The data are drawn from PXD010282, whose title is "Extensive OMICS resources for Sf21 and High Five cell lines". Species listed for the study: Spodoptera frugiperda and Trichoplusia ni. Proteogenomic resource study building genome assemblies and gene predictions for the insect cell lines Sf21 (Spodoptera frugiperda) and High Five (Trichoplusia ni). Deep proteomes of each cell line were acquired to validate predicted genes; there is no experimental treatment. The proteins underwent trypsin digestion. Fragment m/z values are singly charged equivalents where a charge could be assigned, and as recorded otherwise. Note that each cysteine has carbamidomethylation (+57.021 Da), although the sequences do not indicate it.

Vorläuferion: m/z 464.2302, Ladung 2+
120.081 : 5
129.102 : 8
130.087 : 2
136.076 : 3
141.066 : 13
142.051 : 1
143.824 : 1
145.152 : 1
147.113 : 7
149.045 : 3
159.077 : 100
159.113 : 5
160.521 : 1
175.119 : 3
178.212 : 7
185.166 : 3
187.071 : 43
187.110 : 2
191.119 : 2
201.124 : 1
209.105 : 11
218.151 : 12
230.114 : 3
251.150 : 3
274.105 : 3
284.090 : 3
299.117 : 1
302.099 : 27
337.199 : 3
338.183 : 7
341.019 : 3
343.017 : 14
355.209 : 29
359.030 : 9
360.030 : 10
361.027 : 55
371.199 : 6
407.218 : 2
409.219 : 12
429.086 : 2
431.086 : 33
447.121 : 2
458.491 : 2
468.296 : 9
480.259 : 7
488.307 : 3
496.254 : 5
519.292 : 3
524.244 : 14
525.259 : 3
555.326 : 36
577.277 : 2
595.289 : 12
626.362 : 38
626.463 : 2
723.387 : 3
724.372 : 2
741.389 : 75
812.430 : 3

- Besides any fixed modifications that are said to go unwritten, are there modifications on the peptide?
  No.

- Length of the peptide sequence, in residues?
  9 residues.

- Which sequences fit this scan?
  DADASLHAK (confidence 99%)

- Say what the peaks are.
  147.113 (y(1)), 218.151 (y(2)), 355.209 (y(3)), 468.296 (y(4)), 555.326 (y(5)), 626.362 (y(6)), 741.389 (y(7)), 371.199 (y(7)^2), 812.430 (y(8)), 187.071 (b(2)), 302.099 (b(3)), 129.102 (y(1)-H2O), 130.087 (y(1)-NH3), 201.124 (y(2)-NH3), 337.199 (y(3)-H2O), 338.183 (y(3)-NH3), 284.090 (b(3)-H2O), 159.077 (a(2)), 274.105 (a(3)), 209.105 (int HA), 251.150 (int LH), 409.219 (int ASLH)

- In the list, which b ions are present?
  b2 and b3.

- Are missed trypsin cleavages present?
  There are none.

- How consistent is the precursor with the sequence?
  The computed m/z is 464.2302; the error is therefore +0.1 ppm.